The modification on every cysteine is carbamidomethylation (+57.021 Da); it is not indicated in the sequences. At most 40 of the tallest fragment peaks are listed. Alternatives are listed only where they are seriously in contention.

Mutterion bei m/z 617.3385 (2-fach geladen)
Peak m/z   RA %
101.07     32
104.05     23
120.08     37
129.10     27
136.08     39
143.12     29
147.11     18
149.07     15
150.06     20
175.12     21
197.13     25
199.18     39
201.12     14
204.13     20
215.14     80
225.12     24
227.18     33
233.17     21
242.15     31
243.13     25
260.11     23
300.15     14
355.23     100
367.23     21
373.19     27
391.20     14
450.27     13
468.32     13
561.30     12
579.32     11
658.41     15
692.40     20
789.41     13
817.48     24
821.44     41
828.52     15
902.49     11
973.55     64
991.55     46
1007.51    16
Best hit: ELGIELEFVGK
Probability: 99%
Lower-ranked matches: none in contention
Modified residues: none
Matched intensity: 36%
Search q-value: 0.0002
Protein: GDP-mannose 4,6-dehydratase (gmd, Q06952)
Neutral mass: 1232.662 Da
Residues whose order the peaks leave open: E1-L2, F8-V9
Ion assignments: 120.08 imm F, 129.10 y1-H2O, 147.11 y1, 204.13 y2, 215.14 a2, 225.12 b2-H2O, 243.13 b2, 300.15 b3, 450.27 y4, 561.30 y5-H2O, 579.32 y5, 692.40 y6, 821.44 y7, 991.55 y9

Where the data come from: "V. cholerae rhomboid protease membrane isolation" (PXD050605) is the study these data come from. Derived from Vibrio cholerae O1 biovar El Tor str. N16961. Membrane fractions of Vibrio cholerae wild type, a glpG deletion mutant and an rssP insertion mutant were compared by label-free proteomics. The aim was to find proteins that need the rhomboid proteases GlpG or RssP for membrane localization. Cells lysed by French Press, membranes pelleted by ultracentrifugation, SDS-PAGE gel cut into 10 bands, in-gel trypsin digestion, nanoLC-MS/MS on Orbitrap Fusion Lumos, data-dependent acquisition. Sample conditions: strain: N16961; material: membrane fraction; fraction: gel band 10. Digestion was done with trypsin. The mass spectrometer was Orbitrap Fusion Lumos.